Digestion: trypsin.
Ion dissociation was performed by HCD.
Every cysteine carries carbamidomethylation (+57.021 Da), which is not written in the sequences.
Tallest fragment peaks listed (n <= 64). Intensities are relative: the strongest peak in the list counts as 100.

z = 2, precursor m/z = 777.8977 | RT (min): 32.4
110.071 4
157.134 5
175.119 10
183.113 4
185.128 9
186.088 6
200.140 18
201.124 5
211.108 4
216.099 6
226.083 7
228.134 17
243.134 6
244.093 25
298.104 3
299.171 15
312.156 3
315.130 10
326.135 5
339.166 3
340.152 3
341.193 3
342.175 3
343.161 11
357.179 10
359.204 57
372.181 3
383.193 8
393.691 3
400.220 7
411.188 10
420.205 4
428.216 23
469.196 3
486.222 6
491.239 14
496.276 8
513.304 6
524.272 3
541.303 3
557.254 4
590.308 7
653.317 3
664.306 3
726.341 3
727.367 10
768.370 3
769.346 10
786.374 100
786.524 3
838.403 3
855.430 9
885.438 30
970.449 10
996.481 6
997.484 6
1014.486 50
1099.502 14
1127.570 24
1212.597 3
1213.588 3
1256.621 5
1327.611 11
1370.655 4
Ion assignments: 157.134 a2, 175.119 y1, 185.128 b2, 186.088 int(AN), 216.099 int(TN), 226.083 int(NE-H2O), 243.134 int(EI), 244.093 int(NE), 299.171 b3, 315.130 int(ANE), 339.166 int(NEI-H2O), 341.193 y3-H2O, 342.175 y3-NH3, 357.179 int(NEI), 359.204 y3, 393.691 y7^2, 400.220 a4, 411.188 b4-NH3, 428.216 b4, 486.222 int(NEIE), 513.304 a5, 524.272 b5-NH3, 541.303 b5, 653.317 b6-NH3, 768.370 y7-H2O, 769.346 y7-NH3, 786.374 y7, 885.438 y8, 996.481 y9-H2O, 997.484 y9-H2O+i, 1014.486 y9, 1127.570 y10, 1256.621 y11, 1370.655 y12
Matches:
* LANEIEVPTNDPSR (confidence 90%)
Mods: none | Theoretical neutral mass: 1553.7686 Da | Explained intensity: 71% | Cleavages seen: 8 of 13 | Observed mass: 1553.781 Da | Stretches of unproven order: L1-A2, P8-D11, P12-S13